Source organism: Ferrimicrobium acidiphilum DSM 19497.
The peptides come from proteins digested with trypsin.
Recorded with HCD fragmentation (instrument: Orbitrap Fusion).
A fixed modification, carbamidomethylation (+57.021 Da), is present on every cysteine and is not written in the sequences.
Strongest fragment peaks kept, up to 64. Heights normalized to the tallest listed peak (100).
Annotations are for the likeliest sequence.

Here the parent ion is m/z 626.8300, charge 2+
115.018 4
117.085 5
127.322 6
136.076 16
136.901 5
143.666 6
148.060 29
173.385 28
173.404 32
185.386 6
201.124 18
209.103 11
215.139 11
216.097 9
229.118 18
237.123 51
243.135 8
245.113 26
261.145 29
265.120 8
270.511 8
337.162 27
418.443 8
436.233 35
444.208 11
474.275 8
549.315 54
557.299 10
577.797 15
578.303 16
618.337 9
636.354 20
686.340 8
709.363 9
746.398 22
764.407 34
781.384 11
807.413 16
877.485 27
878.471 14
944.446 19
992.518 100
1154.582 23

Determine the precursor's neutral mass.
With 1.00728 as the proton mass, (m/z − 1.00728) × 2 = 1251.645 Da.

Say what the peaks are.
148.06 y1+, 201.12 internal-LS, 209.10 b2+, 216.10 internal-SQ, 229.12 internal-LD, 243.14 y2-H2O+, 261.15 y2+, 337.16 b3+, 436.23 b4+, 444.21 internal-SQLD, 549.32 b5+, 618.34 b6-H2O+, 636.35 b6+, 686.34 y6-H2O+, 746.40 b7-H2O+, 764.41 b7+, 877.49 b8+, 992.52 b9+

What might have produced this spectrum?
  AHQVLSQLDLE | 0.99